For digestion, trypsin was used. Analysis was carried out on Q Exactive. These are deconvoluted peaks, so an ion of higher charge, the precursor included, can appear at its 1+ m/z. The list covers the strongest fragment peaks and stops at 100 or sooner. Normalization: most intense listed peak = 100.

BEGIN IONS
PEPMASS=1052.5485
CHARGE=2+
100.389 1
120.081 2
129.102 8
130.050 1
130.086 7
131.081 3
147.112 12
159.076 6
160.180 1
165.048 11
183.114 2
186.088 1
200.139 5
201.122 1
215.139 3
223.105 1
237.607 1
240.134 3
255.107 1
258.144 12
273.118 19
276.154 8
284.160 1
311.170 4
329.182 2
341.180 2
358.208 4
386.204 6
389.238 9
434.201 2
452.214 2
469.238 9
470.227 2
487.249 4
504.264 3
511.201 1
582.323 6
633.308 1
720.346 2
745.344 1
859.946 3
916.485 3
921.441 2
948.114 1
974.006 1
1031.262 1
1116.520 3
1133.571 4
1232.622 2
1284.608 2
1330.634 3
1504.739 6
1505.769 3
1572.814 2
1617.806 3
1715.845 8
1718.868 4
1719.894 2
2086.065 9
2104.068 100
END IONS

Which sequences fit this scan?
SANITISNAVGRLSSEDIEK
Confidence: 0.99

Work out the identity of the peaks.
147.11 -> y1; 276.15 -> y2; 389.24 -> y3; 504.26 -> y4; 633.31 -> y5; 720.35 -> y6; 1133.57 -> y10; 1504.74 -> y14; 1718.87 -> y16; 859.95 -> y16 2+; 916.49 -> y17 2+; 159.08 -> b2; 273.12 -> b3; 386.20 -> b4; 487.25 -> b5; 1715.85 -> b17; 129.10 -> y1-H2O; 130.09 -> y1-NH3; 258.14 -> y2-H2O; 255.11 -> b3-H2O; 469.24 -> b5-H2O; 470.23 -> b5-NH3; 582.32 -> b6-H2O; 131.08 -> a2; 358.21 -> a4; 2104.07 -> precursor; 183.11 -> internal IS-H2O; 186.09 -> internal AN; 201.12 -> internal IS; 215.14 -> internal IT; 311.17 -> internal NIT-H2O; 329.18 -> internal NIT

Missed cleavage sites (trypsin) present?
Count: 1. Location: after R12.

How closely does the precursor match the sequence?
Against the calculated m/z of 1052.5477, the error is +0.8 ppm.

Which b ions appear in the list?
b2, b3, b4, b5 and b17.